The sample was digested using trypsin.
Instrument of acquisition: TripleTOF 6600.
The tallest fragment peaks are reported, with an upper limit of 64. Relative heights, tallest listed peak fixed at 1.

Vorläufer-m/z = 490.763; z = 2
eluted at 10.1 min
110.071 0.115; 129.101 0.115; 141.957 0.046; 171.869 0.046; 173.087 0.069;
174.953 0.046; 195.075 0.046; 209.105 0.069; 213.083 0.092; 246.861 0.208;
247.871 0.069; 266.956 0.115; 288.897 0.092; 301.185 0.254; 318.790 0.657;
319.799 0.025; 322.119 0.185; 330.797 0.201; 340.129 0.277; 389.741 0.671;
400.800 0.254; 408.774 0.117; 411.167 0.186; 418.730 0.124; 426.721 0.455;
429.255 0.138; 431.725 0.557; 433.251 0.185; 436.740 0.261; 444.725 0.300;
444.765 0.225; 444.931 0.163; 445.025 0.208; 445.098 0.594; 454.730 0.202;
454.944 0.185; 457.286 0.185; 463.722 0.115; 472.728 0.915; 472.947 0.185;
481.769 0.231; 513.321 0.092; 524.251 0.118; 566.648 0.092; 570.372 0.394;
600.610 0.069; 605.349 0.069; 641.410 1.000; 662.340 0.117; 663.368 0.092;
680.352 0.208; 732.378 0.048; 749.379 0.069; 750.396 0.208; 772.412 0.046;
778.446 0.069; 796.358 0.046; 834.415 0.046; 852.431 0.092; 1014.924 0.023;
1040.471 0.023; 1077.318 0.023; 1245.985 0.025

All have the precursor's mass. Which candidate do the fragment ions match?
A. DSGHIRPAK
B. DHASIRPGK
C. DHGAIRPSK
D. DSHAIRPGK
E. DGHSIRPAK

D = DSHAIRPGK.

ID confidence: very likely
Fragment annotation:
y6	641.410
y7++	389.741
y5	570.372
b3	340.129
y3	301.185
prec-H2O++	481.769
b6	680.352
b4	411.167
y8++	433.251
b3-H2O	322.119
y4	457.286
b5	524.251
b6-H2O	662.340
Imm-H	110.071
y1-H2O	129.101
b8	834.415